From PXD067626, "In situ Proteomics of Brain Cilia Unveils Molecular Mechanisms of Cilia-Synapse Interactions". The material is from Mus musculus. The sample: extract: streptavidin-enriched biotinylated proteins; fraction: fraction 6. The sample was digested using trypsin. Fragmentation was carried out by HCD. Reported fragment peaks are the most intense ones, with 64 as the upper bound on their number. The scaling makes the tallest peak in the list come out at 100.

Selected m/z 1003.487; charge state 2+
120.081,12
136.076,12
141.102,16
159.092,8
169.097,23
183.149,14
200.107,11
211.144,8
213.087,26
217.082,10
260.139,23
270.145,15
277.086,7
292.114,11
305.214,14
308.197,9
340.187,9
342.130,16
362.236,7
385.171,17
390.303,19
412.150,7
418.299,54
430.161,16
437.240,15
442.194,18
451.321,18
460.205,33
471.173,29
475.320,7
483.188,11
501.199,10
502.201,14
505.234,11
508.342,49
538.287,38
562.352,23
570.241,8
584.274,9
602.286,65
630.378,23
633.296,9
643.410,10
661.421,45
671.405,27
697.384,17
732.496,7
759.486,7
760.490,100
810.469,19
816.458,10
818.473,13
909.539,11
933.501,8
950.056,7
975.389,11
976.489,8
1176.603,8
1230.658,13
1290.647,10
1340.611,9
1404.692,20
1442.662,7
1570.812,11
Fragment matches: 159.092 [Imm-W]; 277.086 [y2-H2O]; 305.214 [cleaved tag]; 308.197 [internal PPL]; 340.187 [internal PLE]; 390.303 [a1]; 418.299 [b1]; 437.240 [internal PPLE]; 505.234 [y4]; 538.287 [y5-CH4SO]; 584.274 [y5-H2O]; 602.286 [y5]; 630.378 [b3]; 816.458 [b4]; 976.489 [b5]; 1176.603 [b7]; 1290.647 [b8]; 1404.692 [b9]
Plausible peptides:
* (tmtpro)-IPDWC(cam)SLNNPPLEM(ox) | 98%
Mods: a TMTpro tag on the N-terminus, carbamidomethylation on C5 and oxidation on M14; Theoretical neutral mass: 2004.9610 Da; Share of listed intensity explained: 30%; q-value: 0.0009; Species: Mus musculus; Measured neutral mass: 2004.959 Da; Peptide ends: one end was not made by the enzyme